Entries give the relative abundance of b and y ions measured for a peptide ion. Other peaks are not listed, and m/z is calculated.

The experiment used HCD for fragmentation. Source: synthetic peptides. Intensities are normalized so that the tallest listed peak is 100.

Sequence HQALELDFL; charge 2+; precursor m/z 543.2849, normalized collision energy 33
132.1019  22 [y1]
225.6266  1 [b4 2+]
266.1248  35 [b2]
279.1703  31 [y2]
290.1479  2 [b5 2+]
337.1619  16 [b3]
346.6899  1 [b6 2+]
450.2459  24 [b4]
579.2885  55 [b5]
692.3726  16 [b6]
807.3995  100 [b7]
954.4680  9 [b8]

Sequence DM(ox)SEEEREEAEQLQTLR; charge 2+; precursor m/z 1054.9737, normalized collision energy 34
175.1190  100 [y1]
263.0696  25 [b2]
389.2507  31 [y3]
517.3093  37 [y4]
686.8626  70 [y11 2+]
751.3839  93 [y12 2+]
758.4519  30 [y6]
815.9052  43 [y13 2+]
880.4265  51 [y14 2+]
887.4945  23 [y7]
923.9425  26 [y15 2+]
958.5316  46 [y8]
997.4602  37 [y16 2+]
1216.6168  54 [y10]

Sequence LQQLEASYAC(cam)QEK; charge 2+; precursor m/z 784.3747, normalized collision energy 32
147.1128  5 [y1]
242.1499  100 [b2]
276.1554  6 [y2]
370.2085  58 [b3]
399.6762  1 [y6 2+]
404.2140  11 [y3]
478.7108  1 [y8 2+]
483.2926  8 [b4]
564.2446  39 [y4]
612.3351  3 [b5]
635.2817  40 [y5]
663.8033  1 [y11 2+]
683.3723  1 [b6]
770.4043  1 [b7]
798.3451  26 [y6]
885.3771  43 [y7]
933.4677  1 [b8]
956.4142  49 [y8]
1004.5048  1 [b9]
1085.4568  49 [y9]
1198.5409  34 [y10]
1292.5940  1 [b11]
1326.5995  22 [y11]
1421.6366  1 [b12]

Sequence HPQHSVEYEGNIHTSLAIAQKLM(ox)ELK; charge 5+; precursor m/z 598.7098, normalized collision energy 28
147.1128  50 [y1]
235.1190  13 [b2]
250.6219  37 [b4 2+]
260.1969  83 [y2]
294.1379  100 [b5 2+]
325.1831  7 [y5 2+]
343.6721  63 [b6 2+]
363.1775  15 [b3]
389.2306  19 [y6 2+]
408.1934  90 [b7 2+]
453.2599  10 [y7 2+]
488.7784  14 [y8 2+]
489.7250  13 [b8 2+]
500.2365  41 [b4]
510.2358  26 [b13 3+]
533.6360  30 [y14 3+]
536.2748  20 [y4]
545.3204  13 [y9 2+]
554.2463  29 [b9 2+]
572.9290  15 [b15 3+]
587.2685  26 [b5]
610.6237  16 [b16 3+]
628.3522  46 [y17 3+]
634.3027  45 [b17 3+]
639.7785  43 [b11 2+]
649.3589  49 [y5]
671.3663  26 [y18 3+]
680.8970  26 [y12 2+]
686.3369  14 [b6]
696.3206  32 [b12 2+]
725.7208  62 [y19 3+]
731.4209  50 [y13 2+]
768.7350  60 [y20 3+]
777.4539  26 [y6]
799.9504  31 [y14 2+]
815.3738  18 [b14 2+]
815.3795  18 [b7]
905.5125  13 [y7]
950.9504  52 [b17 2+]
976.5496  17 [y8]

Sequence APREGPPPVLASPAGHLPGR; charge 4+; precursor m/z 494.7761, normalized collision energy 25
169.0972  3 [b2]
304.6612  71 [b6 2+]
325.1983  2 [b3]
329.1932  15 [y3]
353.1876  100 [b7 2+]
359.2051  5 [y11 3+]
401.7140  51 [b8 2+]
402.7274  43 [y8 2+]
424.5788  6 [y13 3+]
442.2773  5 [y4]
446.2434  36 [y9 2+]
451.2481  31 [b9 2+]
456.9297  12 [y14 3+]
481.7620  53 [y10 2+]
507.7902  12 [b10 2+]
508.2878  6 [y16 3+]
511.2623  16 [b5]
512.2757  5 [b16 3+]
538.3040  80 [y11 2+]
543.3087  3 [b11 2+]
551.3020  2 [y17 3+]
579.3362  5 [y5]
587.8382  38 [y12 2+]
603.3357  3 [y18 3+]
608.3151  16 [b6]
635.6866  3 [y19 3+]
636.3576  99 [y6]
636.3646  99 [y13 2+]
684.8909  23 [y14 2+]
707.3947  3 [y7]
804.4475  17 [y8]
891.4796  7 [y9]
901.4890  13 [b9]
962.5167  6 [y10]
1075.6007  2 [y11]

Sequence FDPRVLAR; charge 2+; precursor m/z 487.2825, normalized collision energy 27
175.1190  1 [y1]
246.1561  1 [y2]
263.1026  1 [b2]
356.2348  100 [y6 2+]
458.3085  1 [y4]
728.4090  1 [b6]
799.4461  1 [b7]

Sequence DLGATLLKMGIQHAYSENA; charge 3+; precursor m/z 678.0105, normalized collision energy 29
204.0979  44 [y2]
229.1183  100 [b2]
286.1397  63 [b3]
357.1768  26 [b4]
458.2245  12 [b5]
557.3204  5 [b11 2+]
571.3086  12 [b6]
684.3926  18 [b7]
689.8792  17 [b13 2+]
725.3978  32 [b14 2+]
731.3614  9 [y13 2+]
787.9034  7 [y14 2+]
806.9294  24 [b15 2+]
838.4272  19 [y15 2+]
850.4454  19 [b16 2+]
902.4565  67 [y17 2+]
914.9667  67 [b17 2+]
971.9882  44 [b18 2+]
1000.5496  6 [b10]
1113.6337  8 [b11]
1220.5365  6 [y11]
1241.6923  6 [b12]

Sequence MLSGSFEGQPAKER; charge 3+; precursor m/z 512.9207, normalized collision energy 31
175.1190  15 [y1]
245.1318  16 [b2]
300.6768  6 [y5 2+]
304.1616  6 [y2]
332.1638  3 [b3]
393.2169  4 [y7 2+]
432.2565  5 [y3]
457.7382  6 [y8 2+]
503.2936  3 [y4]
531.2723  13 [y9 2+]
574.7884  12 [y10 2+]
600.3464  62 [y5]
603.2991  20 [y11 2+]
646.8151  100 [y12 2+]
703.3572  21 [y13 2+]
728.4050  4 [y6]
752.3284  1 [b7]
785.4265  30 [y7]
914.4690  14 [y8]
1061.5375  4 [y9]
1148.5695  1 [y10]
1205.5909  1 [y11]
1292.6229  1 [y12]

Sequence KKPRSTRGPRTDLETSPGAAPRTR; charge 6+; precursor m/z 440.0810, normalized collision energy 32
129.1022  7 [b2 2+]
175.1190  4 [y1]
255.6792  1 [b4 2+]
257.1972  1 [b2]
265.1639  3 [y4 2+]
275.8279  29 [y8 3+]
276.1666  14 [y2]
300.6824  2 [y5 2+]
304.8385  1 [y9 3+]
336.2010  7 [y6 2+]
364.7117  57 [y7 2+]
413.2381  100 [y8 2+]
422.5898  1 [b11 3+]
456.7541  7 [y9 2+]
460.9321  15 [b12 3+]
498.6268  2 [b13 3+]
507.2780  4 [y10 2+]
529.3205  2 [y4]
541.6411  25 [b14 3+]
543.2885  1 [y15 3+]
571.7993  1 [y11 2+]
575.3236  13 [b15 3+]
600.3576  1 [y5]
604.3342  5 [b16 3+]
628.3413  2 [y12 2+]
671.3947  1 [y6]
690.8946  1 [b12 2+]
728.4162  2 [y7]
811.9579  1 [b14 2+]

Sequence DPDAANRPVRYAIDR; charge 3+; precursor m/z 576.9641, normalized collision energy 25
175.1190  73 [y1]
213.0870  11 [b2]
328.1139  7 [b3]
399.1510  3 [b4]
495.2800  18 [y8 2+]
546.7809  9 [b10 2+]
628.3126  3 [b11 2+]
637.3304  5 [y5]
720.3731  49 [b13 2+]
777.8866  100 [b14 2+]

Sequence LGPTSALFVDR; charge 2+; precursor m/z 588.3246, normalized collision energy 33
171.1128  25 [b2]
175.1190  21 [y1]
268.1656  2 [b3]
290.1459  7 [y2]
325.1870  1 [y5 2+]
369.2133  2 [b4]
389.2143  14 [y3]
454.7455  1 [y8 2+]
456.2453  1 [b5]
503.2718  61 [y9 2+]
527.2824  4 [b6]
531.7825  6 [y10 2+]
536.2827  49 [y4]
640.3665  1 [b7]
649.3668  54 [y5]
720.4039  46 [y6]
807.4359  100 [y7]
908.4836  61 [y8]
1005.5364  14 [y9]
1062.5579  26 [y10]

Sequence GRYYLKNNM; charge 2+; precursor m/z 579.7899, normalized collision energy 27
150.0583  15 [y1]
264.1013  21 [y2]
378.1442  25 [y3]
448.2429  37 [b7 2+]
505.2643  44 [b8 2+]
540.2565  27 [b4]
653.3406  59 [b5]
781.4355  100 [b6]
895.4785  36 [b7]

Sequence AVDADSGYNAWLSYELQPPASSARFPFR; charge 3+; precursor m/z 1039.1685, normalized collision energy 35
171.1128  50 [b2]
175.1190  52 [y1]
286.1397  60 [b3]
357.1768  7 [b4]
419.2401  23 [y3]
440.7430  4 [y7 2+]
472.2038  6 [b5]
484.2591  4 [y8 2+]
566.3085  16 [y4]
568.3040  18 [y10 2+]
616.8304  100 [y11 2+]
680.8597  10 [y12 2+]
737.4017  21 [y13 2+]
801.9230  10 [y14 2+]
883.4547  14 [y15 2+]
926.9706  34 [y16 2+]
983.5127  25 [y17 2+]
1076.5524  32 [y18 2+]
1112.0709  14 [y19 2+]
1135.6007  10 [y10]
1169.0924  16 [y20 2+]
1232.6534  36 [y11]
1250.6240  7 [y21 2+]
1279.1348  12 [y22 2+]
1322.6508  28 [y23 2+]
1360.7120  4 [y12]
1380.1643  10 [y24 2+]
1473.1963  6 [y26 2+]

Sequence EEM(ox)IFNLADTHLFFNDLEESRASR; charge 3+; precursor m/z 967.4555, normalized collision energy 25
259.0925  6 [b2]
406.1279  43 [b3]
474.2489  12 [y8 2+]
519.2119  18 [b4]
662.3180  10 [y11 2+]
666.2803  6 [b5]
735.8522  15 [y12 2+]
780.3232  5 [b6]
792.3943  9 [y13 2+]
860.9237  14 [y14 2+]
893.4073  9 [b7]
911.4476  33 [y15 2+]
968.9610  29 [y16 2+]
1004.4796  84 [y17 2+]
1061.0216  38 [y18 2+]
1118.0431  89 [y19 2+]
1191.5773  100 [y20 2+]
1248.1193  30 [y21 2+]
1321.6370  7 [y22 2+]